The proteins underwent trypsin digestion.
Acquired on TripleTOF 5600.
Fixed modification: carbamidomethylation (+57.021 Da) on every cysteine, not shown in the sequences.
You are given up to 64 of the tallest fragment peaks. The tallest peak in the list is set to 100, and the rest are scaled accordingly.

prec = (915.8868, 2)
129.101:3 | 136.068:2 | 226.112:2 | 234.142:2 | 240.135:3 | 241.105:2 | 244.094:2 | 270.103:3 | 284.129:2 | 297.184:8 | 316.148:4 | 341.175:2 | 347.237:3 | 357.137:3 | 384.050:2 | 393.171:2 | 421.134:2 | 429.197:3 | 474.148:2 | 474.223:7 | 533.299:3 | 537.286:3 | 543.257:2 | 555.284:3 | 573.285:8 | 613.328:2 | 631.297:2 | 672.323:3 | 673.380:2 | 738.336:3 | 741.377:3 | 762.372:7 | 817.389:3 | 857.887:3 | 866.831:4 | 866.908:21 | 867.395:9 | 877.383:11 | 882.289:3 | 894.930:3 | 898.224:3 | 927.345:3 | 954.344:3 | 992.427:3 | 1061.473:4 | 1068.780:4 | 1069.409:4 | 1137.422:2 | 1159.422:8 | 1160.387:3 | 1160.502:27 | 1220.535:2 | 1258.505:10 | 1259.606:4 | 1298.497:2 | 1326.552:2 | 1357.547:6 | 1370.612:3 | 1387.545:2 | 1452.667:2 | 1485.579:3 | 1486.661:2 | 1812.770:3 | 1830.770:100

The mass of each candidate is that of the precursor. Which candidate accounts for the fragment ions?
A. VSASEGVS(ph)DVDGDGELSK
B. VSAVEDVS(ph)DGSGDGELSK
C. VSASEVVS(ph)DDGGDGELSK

(C)

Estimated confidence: near certain, 99%
Peak labels: y1-H2O (129.101), y2 (234.142), b3-H2O (240.135), y3 (347.237), b5 (474.223), y5 (533.299), b6-H2O (555.284), b6 (573.285), y6-NH3 (631.297), y15-H3PO4^2 (738.336), b8-H3PO4 (741.377), y8 (762.372), precursor-H3PO4^2 (866.908), y9 (877.383), y10 (992.427), b10 (1069.409), y11 (1159.422), y12-H3PO4 (1160.502), y12 (1258.505), y13-H3PO4 (1259.606), b13 (1298.497), y13 (1357.547), precursor (1830.770)